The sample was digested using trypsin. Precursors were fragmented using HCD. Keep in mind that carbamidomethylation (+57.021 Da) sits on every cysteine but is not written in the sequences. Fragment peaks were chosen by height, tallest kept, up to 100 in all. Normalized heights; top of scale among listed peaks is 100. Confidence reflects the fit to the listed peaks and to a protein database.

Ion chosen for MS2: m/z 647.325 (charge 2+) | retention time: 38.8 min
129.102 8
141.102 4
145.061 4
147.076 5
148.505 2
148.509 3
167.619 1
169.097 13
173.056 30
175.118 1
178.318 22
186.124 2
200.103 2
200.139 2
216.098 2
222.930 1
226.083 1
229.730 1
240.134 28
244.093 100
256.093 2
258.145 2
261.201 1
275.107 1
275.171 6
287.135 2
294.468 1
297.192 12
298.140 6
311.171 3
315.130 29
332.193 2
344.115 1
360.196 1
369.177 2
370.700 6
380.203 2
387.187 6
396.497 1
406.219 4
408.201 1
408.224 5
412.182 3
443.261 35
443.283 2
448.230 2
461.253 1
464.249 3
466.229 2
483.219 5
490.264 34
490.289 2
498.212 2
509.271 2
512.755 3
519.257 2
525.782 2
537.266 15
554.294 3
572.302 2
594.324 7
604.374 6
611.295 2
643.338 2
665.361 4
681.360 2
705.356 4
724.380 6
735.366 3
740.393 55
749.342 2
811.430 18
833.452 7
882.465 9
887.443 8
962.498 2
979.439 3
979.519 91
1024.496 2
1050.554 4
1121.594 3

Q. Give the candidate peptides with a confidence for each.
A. (+43.01)-EAAPAAPAEPAKQ [90%]

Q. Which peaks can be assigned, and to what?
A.
147.076 y1
275.171 y2
443.261 y4
572.302 y5
643.338 y6
740.393 y7
370.700 y7(2+)
811.430 y8
406.219 y8(2+)
882.465 y9
979.519 y10
490.264 y10(2+)
1050.554 y11
525.782 y11(2+)
1121.594 y12
173.056 b1
244.093 b2
315.130 b3
412.182 b4
483.219 b5
258.145 y2-NH3
554.294 y5-H2O
962.498 y10-NH3
226.083 b2-H2O
145.061 a1
216.098 a2
287.135 a3
141.102 internal AP-CO
169.097 internal AP
200.139 internal AK
240.134 internal AAP
297.192 internal PAK
298.140 internal PAE
311.171 internal AAPA
369.177 internal APAE
408.224 internal PAAPA
466.229 internal PAEPA
537.266 internal PAAPAE
594.324 internal PAEPAK

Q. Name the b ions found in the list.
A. b1, b2, b3, b4 and b5.